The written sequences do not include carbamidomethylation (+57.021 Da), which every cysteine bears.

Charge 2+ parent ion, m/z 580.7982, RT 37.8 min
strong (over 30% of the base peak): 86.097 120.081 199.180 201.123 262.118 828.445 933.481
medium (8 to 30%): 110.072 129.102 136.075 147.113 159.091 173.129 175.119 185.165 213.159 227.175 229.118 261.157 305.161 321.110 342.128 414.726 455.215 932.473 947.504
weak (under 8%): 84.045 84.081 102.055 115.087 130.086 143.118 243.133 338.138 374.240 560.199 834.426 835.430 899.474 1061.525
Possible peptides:
1. GGFAPEDILNK | 99%
PTMs: none
Elemental formula: C52H81N13O17
Monoisotopic mass: 1159.5873 Da
Observed mass: 1159.582 Da
Order not fixed by the main ion series: G1-F3, P5-I8
Labelled peaks: 147.11 (y1); 261.16 (y2); 374.24 (y3); 828.45 (y7); 414.73 (y7²⁺); 899.47 (y8); 262.12 (b3); 129.10 (y1-H2O); 130.09 (y1-NH3); 199.18 (int. IL-CO); 201.12 (int. DI-CO); 227.18 (int. IL); 229.12 (int. DI); 342.13 (int. PED); 455.22 (int. PEDI); 84.05 (Imm-E-H2O); 84.08 (Imm-K-NH3); 86.10 (Imm-L/I); 102.06 (Imm-E); 120.08 (Imm-F)

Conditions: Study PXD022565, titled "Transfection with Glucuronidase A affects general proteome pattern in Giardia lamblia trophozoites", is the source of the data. Source species: Giardia duodenalis assemblage B. Conditions of this sample: strain: WBC6; material: trophozoites; genotype: wild type (untransfected); medium: modified TYI-S-33. The enzyme used for digestion was trypsin. MS instrument: Q Exactive HF | fragmentation: HCD.